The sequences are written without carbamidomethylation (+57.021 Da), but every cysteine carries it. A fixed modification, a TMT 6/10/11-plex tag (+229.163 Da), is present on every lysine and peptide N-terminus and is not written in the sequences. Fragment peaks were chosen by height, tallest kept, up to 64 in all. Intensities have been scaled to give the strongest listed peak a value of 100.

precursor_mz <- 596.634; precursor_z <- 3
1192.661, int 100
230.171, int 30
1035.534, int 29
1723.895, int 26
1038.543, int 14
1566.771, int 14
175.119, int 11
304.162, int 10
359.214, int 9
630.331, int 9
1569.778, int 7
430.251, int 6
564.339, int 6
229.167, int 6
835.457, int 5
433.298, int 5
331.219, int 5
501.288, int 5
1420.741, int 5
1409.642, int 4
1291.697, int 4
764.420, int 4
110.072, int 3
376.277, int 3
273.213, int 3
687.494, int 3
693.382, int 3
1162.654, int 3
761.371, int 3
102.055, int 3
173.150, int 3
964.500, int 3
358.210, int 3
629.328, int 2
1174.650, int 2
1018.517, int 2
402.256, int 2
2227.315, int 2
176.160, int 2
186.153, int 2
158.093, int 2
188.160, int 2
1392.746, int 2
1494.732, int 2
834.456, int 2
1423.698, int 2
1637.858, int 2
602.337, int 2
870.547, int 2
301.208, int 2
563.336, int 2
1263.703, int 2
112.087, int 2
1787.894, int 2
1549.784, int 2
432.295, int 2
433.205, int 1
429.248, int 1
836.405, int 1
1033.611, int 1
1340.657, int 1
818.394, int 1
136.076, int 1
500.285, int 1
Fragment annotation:
ion	m/z
y1	175.119
y2	304.162
y3	433.205
y8	1340.657
b1	301.208
y1-NH3	158.093
y9-CH4SO	1423.698
b4-CH4SO	870.547
b5-CH4SO	1033.611
b6-CH4SO	1162.654
b7-CH4SO	1291.697
b8-CH4SO	1420.741
b9-CH4SO	1549.784
a1	273.213
parent	1787.894
imm(E)	102.055
imm(R-NH3)	112.087
imm(Y)	136.076
intact tag	230.171
Putative peptide: AM[Oxidation]KEYEEEER
Estimated confidence: highly likely, 90%
Modified residues: oxidation on M2
Chemical formula: C70[13C]8H124N16[15N]2O27S
Theoretical neutral mass: 1786.8813 Da
Share of listed intensity explained: 21%
Bond coverage: 5 of 9
Protein match: Hsp90 co-chaperone Cdc37 (CDC37, Q16543)
Protein positions: 274-283
Taxon: Homo sapiens
Neutral mass: 1786.880 Da

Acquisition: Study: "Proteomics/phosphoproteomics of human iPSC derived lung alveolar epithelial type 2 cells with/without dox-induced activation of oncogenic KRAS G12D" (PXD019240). Sample origin: Homo sapiens. Sample conditions: strain: iPSC line with NKX2-1 GFP and SFTPC tdTomato reporters; material: iPSC-derived alveolar epithelial type 2 cells; genotype: doxycycline-inducible KRAS G12D in AAVS1; extract: whole proteome; tmt mix: doxycycline vs vehicle. Proteolytic enzyme: trypsin. The instrument used was Q Exactive HF-X. Where isotope peaks gave a fragment's charge, it was converted to its singly charged m/z.